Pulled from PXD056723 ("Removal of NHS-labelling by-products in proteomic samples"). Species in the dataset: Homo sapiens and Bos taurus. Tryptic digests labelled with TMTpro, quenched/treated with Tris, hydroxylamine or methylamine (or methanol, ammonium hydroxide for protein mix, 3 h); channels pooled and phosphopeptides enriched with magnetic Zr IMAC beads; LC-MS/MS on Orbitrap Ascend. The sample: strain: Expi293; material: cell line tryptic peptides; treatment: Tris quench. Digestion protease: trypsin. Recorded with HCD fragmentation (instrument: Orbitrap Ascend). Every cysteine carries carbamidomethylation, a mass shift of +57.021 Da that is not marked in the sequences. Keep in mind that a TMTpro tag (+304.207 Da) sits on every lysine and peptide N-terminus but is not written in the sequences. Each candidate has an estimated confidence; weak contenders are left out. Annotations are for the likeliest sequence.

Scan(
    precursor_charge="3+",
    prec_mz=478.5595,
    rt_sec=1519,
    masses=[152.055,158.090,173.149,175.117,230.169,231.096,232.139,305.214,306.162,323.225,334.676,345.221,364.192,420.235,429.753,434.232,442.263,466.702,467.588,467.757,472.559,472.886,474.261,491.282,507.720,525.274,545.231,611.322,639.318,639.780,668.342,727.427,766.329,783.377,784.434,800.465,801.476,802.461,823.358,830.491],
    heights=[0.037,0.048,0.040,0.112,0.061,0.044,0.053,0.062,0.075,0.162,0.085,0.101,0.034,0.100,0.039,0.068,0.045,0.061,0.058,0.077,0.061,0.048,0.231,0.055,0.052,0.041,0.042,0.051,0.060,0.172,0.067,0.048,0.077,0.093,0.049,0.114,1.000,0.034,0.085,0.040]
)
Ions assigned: 474.261 = y4, 175.117 = y1, 345.221 = y3, 420.235 = b1, 783.377 = y7, 823.358 = b5, 334.676 = y6++, 766.329 = b4, 306.162 = y5++, 668.342 = y6, 305.214 = intact tag, 472.559 = prec-H2O+++, 491.282 = b2, 232.139 = y2, 507.720 = y9++, 611.322 = y5, 158.090 = y1-NH3, 472.886 = prec-NH3+++, 545.231 = b7++
Top hit: DACDGHEIGR
Probability: 99%
Formula: C51[13C]7H93N17[15N]2O21S; Theoretical neutral mass: 1432.6690 Da; Mass error: -8.6 ppm; Cleavages seen: 9 of 9; Observed mass: 1432.657 Da; Order not fixed by the main ion series: none